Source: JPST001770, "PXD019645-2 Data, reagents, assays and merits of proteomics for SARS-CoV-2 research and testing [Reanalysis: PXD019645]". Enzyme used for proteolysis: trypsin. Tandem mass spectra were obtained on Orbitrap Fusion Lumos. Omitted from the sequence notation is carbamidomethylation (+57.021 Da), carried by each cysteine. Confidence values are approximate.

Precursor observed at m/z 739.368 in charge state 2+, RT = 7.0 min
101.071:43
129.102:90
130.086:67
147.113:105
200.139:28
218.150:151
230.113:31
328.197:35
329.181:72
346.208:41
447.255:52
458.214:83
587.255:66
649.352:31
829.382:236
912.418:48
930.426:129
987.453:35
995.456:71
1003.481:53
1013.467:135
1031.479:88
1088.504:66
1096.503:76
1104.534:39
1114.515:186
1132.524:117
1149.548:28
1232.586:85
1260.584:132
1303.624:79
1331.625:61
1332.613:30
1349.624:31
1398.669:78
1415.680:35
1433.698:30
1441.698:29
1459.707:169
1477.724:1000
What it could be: {"RWDELETTTQAK": 0.99}
Chemical formula: C63H100N18O23 | Share of listed intensity explained: 83% | Bond coverage: 8 of 11 | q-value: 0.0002 | Precursor neutral mass: 1476.721 Da | Order not fixed by the main ion series: R1-D3, L5-E6
Peak assignments:
101.071:43 [Q immonium]
129.102:90 [y1-H2O]
130.086:67 [y1-NH3]
147.113:105 [y1]
200.139:28 [y2-H2O]
218.150:151 [y2]
230.113:31 [int(TQ)]
328.197:35 [y3-H2O]
329.181:72 [y3-NH3]
346.208:41 [y3]
447.255:52 [y4]
458.214:83 [b3]
587.255:66 [b4]
649.352:31 [y6]
829.382:236 [b6]
912.418:48 [b7-H2O]
930.426:129 [b7]
987.453:35 [none]
995.456:71 [none]
1003.481:53 [a8]
1013.467:135 [b8-H2O]
1031.479:88 [b8]
1088.504:66 [none]
1096.503:76 [none]
1104.534:39 [a9]
1114.515:186 [b9-H2O]
1132.524:117 [b9]
1149.548:28 [none]
1232.586:85 [a10]
1260.584:132 [b10]
1303.624:79 [y11-H2O]
1331.625:61 [b11]
1332.613:30 [none]
1349.624:31 [none]
1398.669:78 [none]
1415.680:35 [none]
1433.698:30 [none]
1441.698:29 [none]
1459.707:169 [none]
1477.724:1000 [precursor]